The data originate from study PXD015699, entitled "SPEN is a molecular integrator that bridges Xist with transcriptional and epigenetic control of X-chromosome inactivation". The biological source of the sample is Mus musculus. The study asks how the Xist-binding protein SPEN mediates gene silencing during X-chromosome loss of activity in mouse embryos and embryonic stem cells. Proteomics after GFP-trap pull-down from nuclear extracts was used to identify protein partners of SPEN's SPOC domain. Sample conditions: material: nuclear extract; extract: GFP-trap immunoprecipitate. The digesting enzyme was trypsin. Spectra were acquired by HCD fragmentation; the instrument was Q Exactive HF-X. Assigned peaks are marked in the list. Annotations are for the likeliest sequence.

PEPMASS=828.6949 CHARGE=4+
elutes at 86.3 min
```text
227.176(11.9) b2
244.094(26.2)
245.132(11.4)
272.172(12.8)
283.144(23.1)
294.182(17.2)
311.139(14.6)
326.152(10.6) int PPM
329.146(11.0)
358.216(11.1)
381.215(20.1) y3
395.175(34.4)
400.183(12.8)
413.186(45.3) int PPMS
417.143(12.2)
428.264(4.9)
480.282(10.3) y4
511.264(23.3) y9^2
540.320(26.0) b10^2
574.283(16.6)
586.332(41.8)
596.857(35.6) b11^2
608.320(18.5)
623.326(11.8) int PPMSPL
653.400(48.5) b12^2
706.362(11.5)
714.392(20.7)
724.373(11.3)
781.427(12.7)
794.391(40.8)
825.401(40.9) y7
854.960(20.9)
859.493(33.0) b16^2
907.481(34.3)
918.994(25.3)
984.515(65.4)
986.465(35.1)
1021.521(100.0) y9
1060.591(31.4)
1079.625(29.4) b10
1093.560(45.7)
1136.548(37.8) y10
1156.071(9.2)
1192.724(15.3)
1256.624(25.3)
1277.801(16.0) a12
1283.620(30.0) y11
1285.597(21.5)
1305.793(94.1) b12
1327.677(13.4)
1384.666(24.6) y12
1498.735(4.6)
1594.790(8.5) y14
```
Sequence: LIKDRPAAVDLLPPMSPLTFDPVSEEVYAK - 90%
Calculated mass: 3310.7523 Da
Intensity explained: 48%
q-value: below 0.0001
Order not fixed by the main ion series: K3-D10, P13-S16, P17-L18, P22-V23, S24-E26, Y28-K30